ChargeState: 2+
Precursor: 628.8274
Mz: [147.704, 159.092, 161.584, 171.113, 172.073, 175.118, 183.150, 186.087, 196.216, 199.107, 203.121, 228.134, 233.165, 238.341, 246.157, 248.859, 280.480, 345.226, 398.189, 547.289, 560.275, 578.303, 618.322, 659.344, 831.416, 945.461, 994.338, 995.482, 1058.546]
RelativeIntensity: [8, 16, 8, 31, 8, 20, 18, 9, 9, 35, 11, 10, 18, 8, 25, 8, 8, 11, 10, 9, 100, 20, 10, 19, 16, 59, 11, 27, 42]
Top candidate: TPLNEIEDAVR [99%]
PTMs: none | Formula: C53H89N15O20 | Matched intensity: 40% | Protein: Nuclear anchorage protein 1 (anc-1, Q9N4M4) | Location: 1993-2003 | Taxon: Caenorhabditis elegans | Neutral mass: 1255.640 Da | Residues whose order the peaks leave open: E5-D8, A9-V10
Peak labels:
171.113	a2
175.118	y1
199.107	b2
345.226	y3
578.303	y10^2
831.416	y7
945.461	y8
1058.546	y9

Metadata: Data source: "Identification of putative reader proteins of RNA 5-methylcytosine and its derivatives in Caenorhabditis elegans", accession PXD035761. Origin (species): Caenorhabditis elegans. The sample: material: whole worm lysate, RNA bait pulldown; time: gravid adult; medium: NGM plates with E. coli HB101. Proteins were cut into peptides with trypsin. Instrument: Q Exactive. These are deconvoluted peaks, so an ion of higher charge, the precursor included, can appear at its 1+ m/z.